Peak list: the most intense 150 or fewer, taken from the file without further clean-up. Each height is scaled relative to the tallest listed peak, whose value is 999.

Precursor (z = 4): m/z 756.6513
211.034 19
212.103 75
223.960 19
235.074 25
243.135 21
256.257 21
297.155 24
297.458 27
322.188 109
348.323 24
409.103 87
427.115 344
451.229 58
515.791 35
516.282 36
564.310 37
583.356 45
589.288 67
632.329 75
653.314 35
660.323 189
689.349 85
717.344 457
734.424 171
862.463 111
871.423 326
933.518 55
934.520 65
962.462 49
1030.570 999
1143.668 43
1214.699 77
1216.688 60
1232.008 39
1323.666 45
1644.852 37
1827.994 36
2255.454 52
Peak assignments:
322.188: y2+
451.229: y3+
564.310: y4+
734.424: y6+
862.463: y7+
933.518: y8+
1030.570: y9+
515.791: y9++
1143.668: y10+
1214.699: y11+
589.288: b7+
660.323: b8+
717.344: b9+
871.423: b11+
1323.666: b16+
653.314: b16-H2O++
632.329: a8+
689.349: a9+
212.103: internal GPG
243.135: internal IE
297.155: internal PAQ
934.520: y8+ isotope
Top candidate: RGGGGFGAGPGPGGLQSGQTIALPAQGLIEFR
Est. probability: 90%
Modifications: none
Chemical formula: C133H211N41O40
Matched intensity: 77%
Source protein: Transcriptional regulator protein Pur-beta (PURB, Q96QR8)
Taxon: Homo sapiens
Residues whose order the peaks leave open: R1-G7, P10-G11, P12-Q16, S17-I21, G27-L28, F31-R32

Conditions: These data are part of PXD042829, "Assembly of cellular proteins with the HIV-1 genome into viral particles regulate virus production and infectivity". The analysed material came from Homo sapiens. Enzyme: trypsin. Data were collected on Q Exactive. Processing: isotope clusters collapsed and converted to charge 1; other peaks left as measured.